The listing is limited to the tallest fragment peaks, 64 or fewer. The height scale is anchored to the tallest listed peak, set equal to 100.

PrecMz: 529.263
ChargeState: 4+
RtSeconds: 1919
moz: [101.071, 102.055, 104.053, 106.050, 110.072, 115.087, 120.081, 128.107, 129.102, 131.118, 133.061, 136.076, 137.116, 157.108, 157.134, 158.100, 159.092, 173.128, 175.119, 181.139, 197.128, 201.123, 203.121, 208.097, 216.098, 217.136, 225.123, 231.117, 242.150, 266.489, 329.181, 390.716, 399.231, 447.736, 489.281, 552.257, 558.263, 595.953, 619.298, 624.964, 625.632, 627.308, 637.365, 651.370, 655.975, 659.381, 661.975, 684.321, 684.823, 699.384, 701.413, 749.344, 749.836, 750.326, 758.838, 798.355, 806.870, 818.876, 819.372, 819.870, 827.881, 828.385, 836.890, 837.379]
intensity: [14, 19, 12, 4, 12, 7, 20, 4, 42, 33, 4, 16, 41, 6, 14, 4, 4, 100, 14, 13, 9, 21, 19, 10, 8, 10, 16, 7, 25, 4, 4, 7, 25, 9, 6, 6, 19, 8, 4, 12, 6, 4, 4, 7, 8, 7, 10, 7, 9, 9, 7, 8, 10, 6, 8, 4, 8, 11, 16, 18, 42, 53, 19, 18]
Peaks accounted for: y(1) at 175.119 | y(5) 2+ at 399.231 | y(5) 3+ at 266.489 | y(13) 2+ at 836.890 | y(13) 3+ at 558.263 | y(14) 3+ at 595.953 | y(15) 3+ at 624.964 | b(2) at 242.150 | b(3) at 329.181 | y(1)-H2O at 157.108 | y(5)-NH3 2+ at 390.716 | y(9)-H2O 2+ at 627.308 | y(10)-H2O 2+ at 684.321 | y(10)-NH3 2+ at 684.823 | y(11)-NH3 2+ at 749.344 | y(13)-H2O 2+ at 827.881 | b(2)-NH3 at 225.123 | immonium Q at 101.071 | immonium E at 102.055 | immonium F at 120.081 | immonium Y at 136.076 | y(13)-H2O 2+ isotope at 828.385
Likeliest peptide: LQSIGTENTEEN[Deamidated]RRFYR
Probability: 75%
Next best: LQSIGTEN[Deamidated]TEENRRFYR, probability 10%
Too few site-determining ions to place the modification firmly.
From protein: Fructose-bisphosphate aldolase A (ALDOA, P04075)
Protein positions: 44-60
Neutral mass: 2113.023 Da

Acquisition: Biological source: Homo sapiens. Sample conditions: strain: MCF-7; material: cell lysate; method: SILAC, Q Exactive; silac pair: MCF-7 vs MCF-7 control. Proteins were cut into peptides with trypsin. Fragmentation by HCD.